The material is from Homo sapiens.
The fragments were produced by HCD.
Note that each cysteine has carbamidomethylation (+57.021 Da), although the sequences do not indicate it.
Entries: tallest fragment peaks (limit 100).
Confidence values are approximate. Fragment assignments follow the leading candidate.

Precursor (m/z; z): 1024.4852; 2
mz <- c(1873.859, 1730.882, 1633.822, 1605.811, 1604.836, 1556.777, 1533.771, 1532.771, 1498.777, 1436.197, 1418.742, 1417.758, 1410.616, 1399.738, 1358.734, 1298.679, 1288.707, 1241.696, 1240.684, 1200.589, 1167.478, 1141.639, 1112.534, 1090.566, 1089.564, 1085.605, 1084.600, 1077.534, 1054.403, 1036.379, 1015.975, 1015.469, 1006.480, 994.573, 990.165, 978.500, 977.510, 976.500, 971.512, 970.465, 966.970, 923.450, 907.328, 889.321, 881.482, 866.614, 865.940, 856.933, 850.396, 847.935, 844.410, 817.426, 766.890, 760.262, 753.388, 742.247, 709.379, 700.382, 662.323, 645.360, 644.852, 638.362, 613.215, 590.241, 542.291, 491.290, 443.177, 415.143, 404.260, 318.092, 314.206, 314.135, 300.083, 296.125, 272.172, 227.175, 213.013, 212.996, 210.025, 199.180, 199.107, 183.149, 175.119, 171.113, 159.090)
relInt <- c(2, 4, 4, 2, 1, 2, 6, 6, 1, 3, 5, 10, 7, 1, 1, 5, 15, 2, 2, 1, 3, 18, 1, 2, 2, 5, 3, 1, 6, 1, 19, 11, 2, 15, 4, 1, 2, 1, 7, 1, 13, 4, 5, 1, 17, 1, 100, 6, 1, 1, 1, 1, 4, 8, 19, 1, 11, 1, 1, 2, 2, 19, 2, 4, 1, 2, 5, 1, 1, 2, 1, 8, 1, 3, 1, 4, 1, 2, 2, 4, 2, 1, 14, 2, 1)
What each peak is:
175.119,y1 +R
404.260,y3 +TK
491.290,y4 +S
638.362,y5 +F
753.388,y6 +D
881.482,y7 +K
994.573,y8 +L
1141.639,y9 +F
1288.707,y10 +F
644.852,y10^2
1417.758,y11 +E
709.379,y11^2
1532.771,y12 +D
766.890,y12^2
1633.822,y13 +T
817.426,y13^2
1730.882,y14 +P
865.940,y14^2
923.450,y15^2 +D
966.970,y16^2 +S
318.092,b3 +N(+0.98)SD
415.143,b4 +P
760.262,b7 +TDE
907.328,b8 +F
1054.403,b9 +F
1167.478,b10 +L
1410.616,b12 +KD
1873.859,b16
1399.738,y11-18
700.382,y11-18^2
856.933,y14-18^2
300.083,b3-18
613.215,b6-18
742.247,b7-18
889.321,b8-18
1036.379,b9-18
1015.469,prec-18^2
1015.975,prec-17^2
171.113,PT-28 internal
199.107,PT internal
296.125,DPT-18 internal
314.135,DPT internal
443.177,PTDE internal
590.241,PTDEF internal
645.360,y10^2 M+1
1533.771,y12 M+1
Call: N(+0.98)SDPTDEFFLKDFSTKR (99%)
Chemical formula: C91H134N22O32
Calculated mass: 2046.9535 Da
Precursor error: +1.2 ppm
Matched intensity: 82%
Bonds covered: 15 of 16
Protein: Collagen alpha-3(VI) chain (COL6A3, P12111)
Position in protein: 1684-1700
Species: Homo sapiens